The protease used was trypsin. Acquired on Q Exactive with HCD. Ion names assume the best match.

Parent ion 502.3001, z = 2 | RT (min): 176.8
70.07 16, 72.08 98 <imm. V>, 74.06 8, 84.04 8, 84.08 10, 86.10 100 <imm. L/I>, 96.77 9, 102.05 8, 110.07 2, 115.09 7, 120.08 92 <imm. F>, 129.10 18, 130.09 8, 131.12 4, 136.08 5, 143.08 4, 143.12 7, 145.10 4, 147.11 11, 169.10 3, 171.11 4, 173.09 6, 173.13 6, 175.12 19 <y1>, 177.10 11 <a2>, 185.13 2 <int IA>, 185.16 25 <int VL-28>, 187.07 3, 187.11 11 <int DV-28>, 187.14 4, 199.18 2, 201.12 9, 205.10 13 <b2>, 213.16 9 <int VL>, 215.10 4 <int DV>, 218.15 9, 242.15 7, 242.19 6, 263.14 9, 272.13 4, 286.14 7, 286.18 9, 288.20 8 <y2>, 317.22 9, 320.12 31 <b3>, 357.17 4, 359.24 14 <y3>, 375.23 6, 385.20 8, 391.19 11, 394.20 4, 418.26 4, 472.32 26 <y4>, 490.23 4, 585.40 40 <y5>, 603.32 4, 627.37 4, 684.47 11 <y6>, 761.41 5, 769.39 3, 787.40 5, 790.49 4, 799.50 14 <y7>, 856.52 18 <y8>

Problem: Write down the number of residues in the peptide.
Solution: A total of 9 residues.

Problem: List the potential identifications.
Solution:
* FGDVLIAIR | 99%

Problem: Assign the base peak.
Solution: Assignment for m/z 86.10: imm. L/I, i.e. the immonium ion of leucine or isoleucine.